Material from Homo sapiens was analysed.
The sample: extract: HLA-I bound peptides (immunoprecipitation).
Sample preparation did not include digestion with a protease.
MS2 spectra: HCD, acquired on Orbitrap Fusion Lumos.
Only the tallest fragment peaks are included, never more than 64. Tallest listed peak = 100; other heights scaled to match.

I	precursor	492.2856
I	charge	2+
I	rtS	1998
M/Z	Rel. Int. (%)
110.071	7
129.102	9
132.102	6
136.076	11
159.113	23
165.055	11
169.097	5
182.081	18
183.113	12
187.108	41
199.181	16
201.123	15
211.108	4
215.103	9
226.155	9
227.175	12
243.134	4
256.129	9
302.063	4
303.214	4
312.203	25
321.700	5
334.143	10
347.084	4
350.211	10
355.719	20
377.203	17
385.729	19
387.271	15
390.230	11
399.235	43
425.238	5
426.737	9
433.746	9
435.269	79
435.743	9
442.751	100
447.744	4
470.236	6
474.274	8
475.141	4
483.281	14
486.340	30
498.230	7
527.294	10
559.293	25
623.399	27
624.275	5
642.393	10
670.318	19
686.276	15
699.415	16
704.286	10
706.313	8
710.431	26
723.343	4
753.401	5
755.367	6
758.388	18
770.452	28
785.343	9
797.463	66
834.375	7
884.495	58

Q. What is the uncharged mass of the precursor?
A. Evaluating 2 × (m/z − 1.00728) gives 982.557 Da.

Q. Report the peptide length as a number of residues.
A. 9 residues.

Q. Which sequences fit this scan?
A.
1) VSSSHVRVL [very strong]

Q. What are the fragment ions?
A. {"132.102": "y1", "387.271": "y3", "486.340": "y4", "623.399": "y5", "312.203": "y5^2", "710.431": "y6", "355.719": "y6^2", "797.463": "y7", "399.235": "y7^2", "884.495": "y8", "442.751": "y8^2", "187.108": "b2", "498.230": "b5", "753.401": "b7", "377.203": "b7^2", "426.737": "b8^2", "390.230": "y7-H2O^2", "433.746": "y8-H2O^2", "169.097": "b2-H2O", "256.129": "b3-H2O", "159.113": "a2", "470.236": "a5", "483.281": "p-H2O^2", "110.071": "imm H"}

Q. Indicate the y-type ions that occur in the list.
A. y1, y3, y4, y5, y6, y7 and y8.

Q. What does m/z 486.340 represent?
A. Ion: y4. m/z: 486.340. Corresponds to the last 4 residues (VRVL), charge 1+.

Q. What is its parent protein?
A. CDP-diacylglycerol--glycerol-3-phosphate 3-phosphatidyltransferase, mitochondrial (PGS1, Q32NB8), residues 92 to 100.